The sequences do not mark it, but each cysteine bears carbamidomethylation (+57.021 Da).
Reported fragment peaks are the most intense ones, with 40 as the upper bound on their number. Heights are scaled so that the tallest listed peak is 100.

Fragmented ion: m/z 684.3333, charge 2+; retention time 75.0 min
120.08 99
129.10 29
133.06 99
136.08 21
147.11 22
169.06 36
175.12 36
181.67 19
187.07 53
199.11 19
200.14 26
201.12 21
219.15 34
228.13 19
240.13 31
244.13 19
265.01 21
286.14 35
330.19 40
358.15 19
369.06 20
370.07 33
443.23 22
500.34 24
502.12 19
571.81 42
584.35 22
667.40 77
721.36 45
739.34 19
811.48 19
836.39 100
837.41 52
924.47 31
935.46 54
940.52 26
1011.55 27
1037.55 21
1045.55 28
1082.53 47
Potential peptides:
1. EGVFVDFNQNAK (0.99)
Modifications: none
Precursor error: +0.2 ppm
Measured neutral mass: 1366.652 Da
Identified fragments: 147.11 y1 +K, 721.36 y6, 836.39 y7 +D, 935.46 y8 +V, 1082.53 y9 +F, 187.07 b2 +EG, 286.14 b3 +V, 129.10 y1-H2O, 200.14 y2-H2O, 201.12 y2-NH3, 443.23 y4-NH3, 169.06 b2-H2O, 120.08 F immonium
Further peaks fit a co-eluting peptide: SGVLAEQVAAGPLR (2+), giving 175.12 y1, 244.13 b3, 584.35 y6, 811.48 y8, 940.52 y9, 1011.55 y10

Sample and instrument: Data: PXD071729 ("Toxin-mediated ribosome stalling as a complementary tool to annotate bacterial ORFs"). The biological material was derived from Mycobacterium tuberculosis H37Rv. The digestion used trypsin. What were the spectra measured on? Orbitrap Eclipse.